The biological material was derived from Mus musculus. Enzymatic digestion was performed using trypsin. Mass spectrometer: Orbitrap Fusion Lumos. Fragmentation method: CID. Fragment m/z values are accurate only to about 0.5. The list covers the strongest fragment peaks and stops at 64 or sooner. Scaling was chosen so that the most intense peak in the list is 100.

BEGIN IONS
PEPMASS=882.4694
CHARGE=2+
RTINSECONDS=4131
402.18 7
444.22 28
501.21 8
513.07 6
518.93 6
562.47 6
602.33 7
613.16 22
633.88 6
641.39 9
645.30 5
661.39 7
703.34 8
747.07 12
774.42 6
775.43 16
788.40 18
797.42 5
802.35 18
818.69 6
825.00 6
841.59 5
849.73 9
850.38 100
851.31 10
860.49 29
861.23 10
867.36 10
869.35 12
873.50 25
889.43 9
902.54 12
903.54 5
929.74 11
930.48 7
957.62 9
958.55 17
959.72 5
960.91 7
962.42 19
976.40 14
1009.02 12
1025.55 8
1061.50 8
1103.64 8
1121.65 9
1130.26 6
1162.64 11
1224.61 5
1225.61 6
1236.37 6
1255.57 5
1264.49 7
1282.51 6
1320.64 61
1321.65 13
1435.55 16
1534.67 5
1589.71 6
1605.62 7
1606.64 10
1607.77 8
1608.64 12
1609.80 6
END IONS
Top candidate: [+229.1629]-VN[+0.9840]GTTVSSPSTSLQR
Confidence: 99%
Competing matches: none close
Modifications: a TMT 6/10/11-plex tag on the N-terminus and deamidation on N2
Chemical formula: C70[13C]4H127N20[15N]O28
Calculated monoisotopic mass: 1762.9264 Da
Error: -1.2 ppm
Bond coverage: 9 of 14
Precursor neutral mass: 1762.924 Da
Order not fixed by the main ion series: P9-Q14
Fragment annotation: y13 = 1320.64, b2 = 444.22, p-H2O++ = 873.50, y9 = 962.42, y7 = 788.40, b6 = 802.35, b8-H2O = 958.55, y14 = 1435.55, b8 = 976.40, y13 isotope = 1321.65, y11 = 1162.64, b7 = 889.43, b3 = 501.21, b5 = 703.34, y10 = 1061.50, b4 = 602.33, a6 = 774.42, b14 = 1589.71, b8-H2O isotope = 959.72